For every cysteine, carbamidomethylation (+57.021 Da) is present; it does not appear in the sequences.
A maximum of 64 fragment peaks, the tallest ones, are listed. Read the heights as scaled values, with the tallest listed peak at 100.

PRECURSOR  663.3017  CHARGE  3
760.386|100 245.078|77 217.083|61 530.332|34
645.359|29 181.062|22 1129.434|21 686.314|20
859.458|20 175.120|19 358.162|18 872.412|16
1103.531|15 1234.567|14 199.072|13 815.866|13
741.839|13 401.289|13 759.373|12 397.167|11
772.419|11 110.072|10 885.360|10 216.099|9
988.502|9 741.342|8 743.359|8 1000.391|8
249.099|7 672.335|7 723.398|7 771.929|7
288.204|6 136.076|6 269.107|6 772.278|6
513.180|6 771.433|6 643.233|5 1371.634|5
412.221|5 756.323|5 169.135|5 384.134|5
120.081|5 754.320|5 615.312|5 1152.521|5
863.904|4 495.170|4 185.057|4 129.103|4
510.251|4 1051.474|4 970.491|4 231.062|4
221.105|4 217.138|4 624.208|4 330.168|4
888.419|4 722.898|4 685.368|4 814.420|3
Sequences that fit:
1) DELMQHMDEVN[+0.9840]DELIR: secure, 99%
Chemical formula: C81H130N22O32S2
Calculated mass: 1986.8663 Da
Neutral mass: 1986.883 Da
Order taken from the database: D1-E2, M4-Q5
Matched peaks: {"y1": 175.120, "y2": 288.204, "y3": 401.289, "y4": 530.332, "y5": 645.359, "y6": 760.386, "y7": 859.458, "y8": 988.502, "y9": 1103.531, "y10": 1234.567, "y11": 1371.634, "y11 2+": 686.314, "y13 2+": 815.866, "y14 2+": 872.412, "b2": 245.078, "b3": 358.162, "b6": 754.320, "b7": 885.360, "b8": 1000.391, "b9": 1129.434, "y6-NH3": 743.359, "y8-H2O": 970.491, "y12-H2O 2+": 741.342, "y12-NH3 2+": 741.839, "y14-NH3 2+": 863.904, "a2": 217.083, "a3": 330.168, "internal N[+0.9840]D": 231.062, "internal HM": 269.107, "internal HMD": 384.134, "internal MQH": 397.167, "internal LMQH": 510.251, "internal HMDE": 513.180, "H immonium": 110.072}

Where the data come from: The sample originates from Homo sapiens. The peptides result from digestion with trypsin. Acquired with HCD fragmentation.